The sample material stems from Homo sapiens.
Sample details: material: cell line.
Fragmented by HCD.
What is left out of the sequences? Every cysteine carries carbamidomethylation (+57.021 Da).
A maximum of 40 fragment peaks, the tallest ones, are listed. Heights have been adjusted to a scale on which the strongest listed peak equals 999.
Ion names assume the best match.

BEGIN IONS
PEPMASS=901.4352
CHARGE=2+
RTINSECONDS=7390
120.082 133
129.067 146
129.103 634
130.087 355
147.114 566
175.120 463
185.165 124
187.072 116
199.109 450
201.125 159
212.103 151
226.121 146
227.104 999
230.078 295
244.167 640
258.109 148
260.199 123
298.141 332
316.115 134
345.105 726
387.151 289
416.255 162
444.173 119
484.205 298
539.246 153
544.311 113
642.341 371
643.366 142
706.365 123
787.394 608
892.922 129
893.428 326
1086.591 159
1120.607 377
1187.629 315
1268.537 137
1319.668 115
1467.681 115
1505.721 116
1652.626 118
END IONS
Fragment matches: y1 +K at 147.114 | y2 +P at 244.167 | y4 +TA at 416.255 | y5 +Q at 544.311 | y10 at 1086.591 | y11 +T at 1187.629 | b2 +PE at 227.104 | b3 +A at 298.141 | b5 +GE at 484.205 | y1-H2O at 129.103 | y1-NH3 at 130.087 | a2 at 199.109 | precursor-NH3²⁺ at 892.922 | internal AG at 129.067 | internal GE at 187.072 | internal EAG at 258.109 | internal EAGE at 387.151
Best candidate: PEAGEMTSENLVQTAPK, probability 90%
Modified residues: none
Precursor mass error: -0.3 ppm
Source protein: ATP-dependent RNA helicase DDX24 (DDX24, Q9GZR7)
Measured neutral mass: 1800.856 Da
Residues whose order the peaks leave open: P1-E2, G4-E5, S8-V12, T14-A15